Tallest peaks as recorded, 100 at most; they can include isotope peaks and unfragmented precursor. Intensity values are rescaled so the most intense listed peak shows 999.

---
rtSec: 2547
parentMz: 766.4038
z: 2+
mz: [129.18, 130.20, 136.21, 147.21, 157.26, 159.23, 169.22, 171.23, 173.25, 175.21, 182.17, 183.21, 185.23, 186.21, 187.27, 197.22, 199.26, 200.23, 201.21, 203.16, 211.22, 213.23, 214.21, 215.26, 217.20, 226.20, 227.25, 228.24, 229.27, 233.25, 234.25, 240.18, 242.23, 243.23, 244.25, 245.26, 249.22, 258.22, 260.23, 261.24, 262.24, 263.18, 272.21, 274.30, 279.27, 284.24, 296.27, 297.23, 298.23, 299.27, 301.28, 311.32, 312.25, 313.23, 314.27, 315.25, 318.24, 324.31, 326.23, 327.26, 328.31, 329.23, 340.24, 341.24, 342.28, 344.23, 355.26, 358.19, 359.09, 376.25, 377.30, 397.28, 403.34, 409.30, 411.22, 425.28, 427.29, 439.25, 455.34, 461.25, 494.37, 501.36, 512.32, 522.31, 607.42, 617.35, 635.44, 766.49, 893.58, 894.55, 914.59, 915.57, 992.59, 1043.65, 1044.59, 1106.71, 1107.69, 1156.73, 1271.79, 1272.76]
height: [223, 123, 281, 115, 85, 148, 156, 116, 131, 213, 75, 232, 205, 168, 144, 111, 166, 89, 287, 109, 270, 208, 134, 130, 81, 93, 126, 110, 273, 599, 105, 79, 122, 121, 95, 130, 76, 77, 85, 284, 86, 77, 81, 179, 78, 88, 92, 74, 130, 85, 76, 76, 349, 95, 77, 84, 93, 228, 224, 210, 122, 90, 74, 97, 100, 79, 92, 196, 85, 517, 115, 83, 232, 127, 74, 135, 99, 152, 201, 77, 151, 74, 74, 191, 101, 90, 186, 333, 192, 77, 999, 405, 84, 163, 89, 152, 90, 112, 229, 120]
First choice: FIDLEPTVVDEVR (near certain, 99%)
Calculated monoisotopic mass: 1530.7930 Da
Mass error: +0.0 ppm
Bonds covered: 9 of 12
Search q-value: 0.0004
Measured neutral mass: 1530.793 Da
Peptide ends: one end was not made by the enzyme
Residues the ladder does not order: F1-I2, T7-V8, V9-D10
Peak labels: y(8) = 914.59; a(2) = 233.25; b(3) = 376.25; b(2) = 261.24; y(3) = 403.34; y(11) = 1271.79; y(1) = 175.21; b(3)-H2O = 358.19; y(9) 2+ = 522.31; y(2) = 274.30; y(9) = 1043.65; y(7) 2+ = 409.30; y(11) isotope = 1272.76; b(3) isotope = 377.30; y(10) = 1156.73; y(5) = 617.35; y(9) isotope = 1044.59; a(4) = 461.25; y(4)-NH3 = 501.36

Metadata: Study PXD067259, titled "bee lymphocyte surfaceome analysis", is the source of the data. Sample: Apis mellifera. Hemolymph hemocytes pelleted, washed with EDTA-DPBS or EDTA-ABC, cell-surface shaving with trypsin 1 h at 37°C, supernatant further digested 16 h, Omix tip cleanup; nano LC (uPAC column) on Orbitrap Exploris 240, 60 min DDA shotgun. Sample conditions: material: hemocytes; extract: cell-surface tryptic shaving peptides. Digestion: trypsin. How were the spectra acquired? On Orbitrap Exploris 240, using HCD. Low-resolution MS/MS; allow 0.5 m/z on fragment masses.